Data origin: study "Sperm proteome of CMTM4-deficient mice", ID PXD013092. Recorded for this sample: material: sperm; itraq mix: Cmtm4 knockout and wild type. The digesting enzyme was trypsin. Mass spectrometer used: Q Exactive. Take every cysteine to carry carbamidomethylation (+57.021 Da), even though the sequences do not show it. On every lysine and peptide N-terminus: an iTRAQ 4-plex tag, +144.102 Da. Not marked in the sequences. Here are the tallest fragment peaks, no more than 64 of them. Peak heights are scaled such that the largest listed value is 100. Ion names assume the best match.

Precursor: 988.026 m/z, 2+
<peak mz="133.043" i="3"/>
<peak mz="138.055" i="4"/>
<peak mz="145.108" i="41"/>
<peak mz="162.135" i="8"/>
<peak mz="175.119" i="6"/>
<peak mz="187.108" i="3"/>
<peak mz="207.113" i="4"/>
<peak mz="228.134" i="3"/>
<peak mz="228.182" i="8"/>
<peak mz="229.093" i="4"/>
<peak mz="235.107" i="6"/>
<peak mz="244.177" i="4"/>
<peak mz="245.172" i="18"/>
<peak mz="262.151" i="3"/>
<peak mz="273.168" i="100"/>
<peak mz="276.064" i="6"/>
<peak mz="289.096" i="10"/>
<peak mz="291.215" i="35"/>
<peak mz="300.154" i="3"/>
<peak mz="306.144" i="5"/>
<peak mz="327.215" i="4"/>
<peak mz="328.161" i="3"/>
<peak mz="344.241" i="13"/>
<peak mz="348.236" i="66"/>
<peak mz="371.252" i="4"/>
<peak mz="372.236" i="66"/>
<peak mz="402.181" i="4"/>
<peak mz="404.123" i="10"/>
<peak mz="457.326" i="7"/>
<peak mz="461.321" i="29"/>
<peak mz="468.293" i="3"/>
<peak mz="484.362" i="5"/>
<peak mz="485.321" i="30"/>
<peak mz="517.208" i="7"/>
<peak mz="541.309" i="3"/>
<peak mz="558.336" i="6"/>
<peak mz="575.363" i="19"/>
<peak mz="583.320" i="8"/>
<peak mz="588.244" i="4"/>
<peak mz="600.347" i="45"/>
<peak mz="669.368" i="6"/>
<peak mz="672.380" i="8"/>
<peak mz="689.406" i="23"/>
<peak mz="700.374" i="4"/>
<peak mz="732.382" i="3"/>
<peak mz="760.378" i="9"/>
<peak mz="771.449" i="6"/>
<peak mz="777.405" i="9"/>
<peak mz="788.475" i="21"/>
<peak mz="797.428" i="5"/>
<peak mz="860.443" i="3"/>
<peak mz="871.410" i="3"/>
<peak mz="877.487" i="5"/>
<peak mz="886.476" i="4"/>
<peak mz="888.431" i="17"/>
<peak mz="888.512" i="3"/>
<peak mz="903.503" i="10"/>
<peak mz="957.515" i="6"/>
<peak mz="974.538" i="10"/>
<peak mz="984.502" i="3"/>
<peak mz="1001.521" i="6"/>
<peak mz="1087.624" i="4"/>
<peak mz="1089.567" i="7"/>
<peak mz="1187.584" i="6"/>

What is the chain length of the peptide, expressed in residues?
15 residues in total.

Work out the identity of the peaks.
291.215: y1+; 348.236: y2+; 461.321: y3+; 575.363: y4+; 689.406: y5+; 788.475: y6+; 903.503: y7+; 974.538: y8+; 1087.624: y9+; 273.168: b1+; 372.236: b2+; 485.321: b3+; 600.347: b4+; 760.378: b5+; 888.431: b6+; 1001.521: b7+; 1187.584: b9+; 558.336: y4-NH3+; 672.380: y5-NH3+; 771.449: y6-NH3+; 886.476: y7-NH3+; 957.515: y8-NH3+; 468.293: b3-NH3+; 583.320: b4-NH3+; 871.410: b6-NH3+; 984.502: b7-NH3+; 245.172: a1+; 344.241: a2+; 457.326: a3+; 732.382: a5+; 860.443: a6+; 228.134: int(NL); 229.093: int(NN); 276.064: int(DC); 289.096: int(CQ); 300.154: int(LAD); 328.161: int(VNN); 402.181: int(CQL); 404.123: int(DCQ); 517.208: int(IDCQ); 133.043: C(cam) immonium; 145.108: whole tag

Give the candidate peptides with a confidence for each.
QVIDCQLADVNNLGK
Certainty: 99%

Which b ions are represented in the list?
b1, b2, b3, b4, b5, b6, b7 and b9.

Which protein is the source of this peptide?
Cytosol aminopeptidase (Lap3, Q9CPY7), residues 441 to 455.

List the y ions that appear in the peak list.
y1, y2, y3, y4, y5, y6, y7, y8 and y9.

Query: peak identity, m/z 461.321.
m/z: 461.321 | Ion: y3+ | Description: the last 3 residues (LGK), charge 1+